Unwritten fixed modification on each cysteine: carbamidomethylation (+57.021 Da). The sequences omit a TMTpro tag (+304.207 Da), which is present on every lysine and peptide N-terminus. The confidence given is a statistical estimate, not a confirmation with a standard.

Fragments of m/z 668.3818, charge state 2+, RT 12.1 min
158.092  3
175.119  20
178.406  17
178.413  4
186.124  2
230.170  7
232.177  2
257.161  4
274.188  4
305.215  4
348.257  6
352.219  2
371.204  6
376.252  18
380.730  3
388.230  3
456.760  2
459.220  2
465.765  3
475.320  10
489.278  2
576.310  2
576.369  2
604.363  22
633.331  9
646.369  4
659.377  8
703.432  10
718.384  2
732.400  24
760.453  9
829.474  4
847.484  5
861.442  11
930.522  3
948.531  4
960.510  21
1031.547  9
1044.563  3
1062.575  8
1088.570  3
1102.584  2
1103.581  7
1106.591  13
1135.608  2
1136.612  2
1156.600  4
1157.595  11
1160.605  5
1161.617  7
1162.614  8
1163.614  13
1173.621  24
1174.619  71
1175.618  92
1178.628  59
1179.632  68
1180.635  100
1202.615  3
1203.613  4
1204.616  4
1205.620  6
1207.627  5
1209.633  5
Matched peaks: 158.092 -> y1-NH3, 175.119 -> y1, 257.161 -> y2-NH3, 274.188 -> y2, 305.215 -> tag ion, 348.257 -> a1, 371.204 -> y3-NH3, 376.252 -> b1, 388.230 -> y3, 475.320 -> b2, 489.278 -> y4, 576.310 -> y5, 576.369 -> a3, 604.363 -> b3, 633.331 -> y6, 659.377 -> p-H2O^2, 703.432 -> b4, 732.400 -> y7, 760.453 -> b5, 829.474 -> b6-H2O, 847.484 -> b6, 861.442 -> y8, 930.522 -> b7-H2O, 948.531 -> b7, 960.510 -> y9, 1044.563 -> b8-H2O, 1062.575 -> b8
Call: AVEVGSTNVR
Conf.: 0.99
Mods: only the fixed ones | Chemical formula: C50[13C]7H99N15[15N]2O19 | Calculated mass: 1334.7479 Da | Error: +0.9 ppm | Explained intensity: 28% | Backbone bonds with an ion: 9 of 9 | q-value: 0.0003 | From protein: Pyridoxal phosphate homeostasis protein (PLPBP, O94903) | Residues: 232-241 | Precursor neutral mass: 1334.749 Da | Specificity: one end was not made by the enzyme | Order not shown by the fragments: none

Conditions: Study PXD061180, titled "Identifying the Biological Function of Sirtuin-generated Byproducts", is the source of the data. Taxon: Homo sapiens. Sample details: strain: HCT116; material: cell lysate; extract: soluble fraction after 48-58 °C heat gradient; multiplexed treatments: water control, O-acetyl-ADP-ribose, ADP-ribose, nicotinamide, NAD, AMP (1 mM each). Proteolysis: trypsin. Fragmentation was carried out by HCD, with Orbitrap Fusion Lumos as the instrument.